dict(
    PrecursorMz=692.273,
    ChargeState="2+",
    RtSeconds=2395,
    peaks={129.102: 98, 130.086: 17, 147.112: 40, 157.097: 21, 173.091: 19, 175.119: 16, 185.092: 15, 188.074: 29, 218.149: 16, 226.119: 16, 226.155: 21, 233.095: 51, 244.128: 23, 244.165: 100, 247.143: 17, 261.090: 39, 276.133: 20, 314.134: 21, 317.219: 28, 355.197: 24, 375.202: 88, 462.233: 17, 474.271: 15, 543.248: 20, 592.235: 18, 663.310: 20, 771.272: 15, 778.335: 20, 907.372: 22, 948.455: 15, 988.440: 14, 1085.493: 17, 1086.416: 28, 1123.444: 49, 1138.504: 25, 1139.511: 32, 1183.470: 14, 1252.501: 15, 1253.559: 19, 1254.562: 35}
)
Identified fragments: 147.112 (y1 +K) | 462.233 (y3 +WE) | 663.310 (y5 +SN) | 778.335 (y6 +D) | 907.372 (y7 +E) | 1123.444 (y9 +SE) | 1252.501 (y10 +E) | 261.090 (b2 +ME) | 129.102 (y1-H2O) | 130.086 (y1-NH3) | 233.095 (a2)
Assignment: MESEEDSNWEK [99%]
Molecular formula: C56H82N14O25S
Calculated monoisotopic mass: 1382.5296 Da
Share of listed intensity explained: 34%
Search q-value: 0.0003
Protein match: Golgi phosphoprotein 3-like (GOLPH3L, Q9H4A5)
Residues whose order the peaks leave open: S3-E4, S7-N8, W9-E10

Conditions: The origin of the sample is Homo sapiens. Proteins were digested with trypsin. Instrument: Q Exactive (fragmentation by HCD).